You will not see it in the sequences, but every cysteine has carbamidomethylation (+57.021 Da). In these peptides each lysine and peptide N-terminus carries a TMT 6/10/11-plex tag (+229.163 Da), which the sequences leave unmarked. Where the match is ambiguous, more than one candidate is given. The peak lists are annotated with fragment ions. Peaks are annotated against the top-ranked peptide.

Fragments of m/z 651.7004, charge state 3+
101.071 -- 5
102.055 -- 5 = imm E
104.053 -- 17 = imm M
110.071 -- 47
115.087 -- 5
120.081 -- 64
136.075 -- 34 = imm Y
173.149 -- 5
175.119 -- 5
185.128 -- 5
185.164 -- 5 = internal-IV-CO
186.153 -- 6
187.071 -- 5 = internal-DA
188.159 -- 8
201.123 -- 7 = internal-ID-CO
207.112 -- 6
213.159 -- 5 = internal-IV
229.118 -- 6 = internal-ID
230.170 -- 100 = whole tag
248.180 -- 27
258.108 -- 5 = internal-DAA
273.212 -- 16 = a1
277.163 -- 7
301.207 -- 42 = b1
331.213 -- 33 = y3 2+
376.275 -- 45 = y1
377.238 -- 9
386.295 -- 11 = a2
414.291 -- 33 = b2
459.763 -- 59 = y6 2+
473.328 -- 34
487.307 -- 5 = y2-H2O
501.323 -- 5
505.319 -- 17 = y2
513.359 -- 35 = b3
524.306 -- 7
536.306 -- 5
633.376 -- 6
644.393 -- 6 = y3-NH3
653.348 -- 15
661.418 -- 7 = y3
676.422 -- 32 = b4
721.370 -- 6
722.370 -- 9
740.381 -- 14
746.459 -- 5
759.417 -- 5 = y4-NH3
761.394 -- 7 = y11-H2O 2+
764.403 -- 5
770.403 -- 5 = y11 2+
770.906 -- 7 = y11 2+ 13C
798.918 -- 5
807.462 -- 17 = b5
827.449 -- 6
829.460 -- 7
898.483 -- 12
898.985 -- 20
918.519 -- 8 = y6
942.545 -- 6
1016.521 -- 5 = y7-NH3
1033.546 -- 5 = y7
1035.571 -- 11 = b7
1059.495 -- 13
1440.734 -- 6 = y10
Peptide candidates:
1) AIVYMIDAADREK (99%)
Formula: C81[13C]8H147N19[15N]2O25S; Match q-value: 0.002; Protein: ADP-ribosylation factor-like protein 8B (Arl8b, Q9CQW2); Residues: 91-103; Neutral mass: 1952.079 Da; Termini: one end was not made by the enzyme; Order not fixed by the main ion series: A8-D10

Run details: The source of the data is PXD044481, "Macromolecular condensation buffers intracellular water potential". organism=Mus musculus. Sample conditions: material: primary lung fibroblasts; tmt channels: control, hypoosmotic, hyperosmotic, low temperature, high temperature (duplicates) mixed in one run. Proteins were subjected to digestion with trypsin. The fragmentation method was HCD, and the measurements were made on Q Exactive.